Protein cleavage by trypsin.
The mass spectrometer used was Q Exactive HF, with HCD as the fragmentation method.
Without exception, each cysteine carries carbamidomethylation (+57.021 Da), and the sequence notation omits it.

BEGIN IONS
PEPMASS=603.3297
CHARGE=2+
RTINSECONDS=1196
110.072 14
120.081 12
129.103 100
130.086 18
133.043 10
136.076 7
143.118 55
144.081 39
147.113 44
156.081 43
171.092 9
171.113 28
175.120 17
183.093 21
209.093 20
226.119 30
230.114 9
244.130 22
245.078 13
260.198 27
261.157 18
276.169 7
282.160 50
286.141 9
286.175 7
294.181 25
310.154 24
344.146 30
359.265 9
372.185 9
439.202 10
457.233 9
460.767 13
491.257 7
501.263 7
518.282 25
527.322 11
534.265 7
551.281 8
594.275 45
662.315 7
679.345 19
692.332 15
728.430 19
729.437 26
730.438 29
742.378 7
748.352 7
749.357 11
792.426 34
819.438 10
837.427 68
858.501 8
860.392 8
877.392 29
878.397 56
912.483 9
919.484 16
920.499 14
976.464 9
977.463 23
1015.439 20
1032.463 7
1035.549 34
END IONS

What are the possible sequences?
AVDKLQQEFK
Match confidence: 99%

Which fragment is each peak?
120.081 imm F
129.103 y1-H2O
130.086 y1-NH3
143.118 a2
147.113 y1
171.113 b2
286.141 b3
294.181 y2
460.767 y7++
518.282 y8++
527.322 b5
534.265 y4-NH3
551.281 y4
662.315 y5-NH3
679.345 y5
792.426 y6
912.483 b8
1035.549 y8

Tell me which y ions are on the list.
y1, y2, y4, y5, y6, y7 and y8.

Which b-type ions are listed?
b2, b3, b5 and b8.

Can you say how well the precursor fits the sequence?
The calculated m/z equals 603.3299; accordingly, the error equals -0.3 ppm.

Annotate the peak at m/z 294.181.
Ion: y2. m/z: 294.181. Corresponds to the last 2 residues (FK), charge 1+.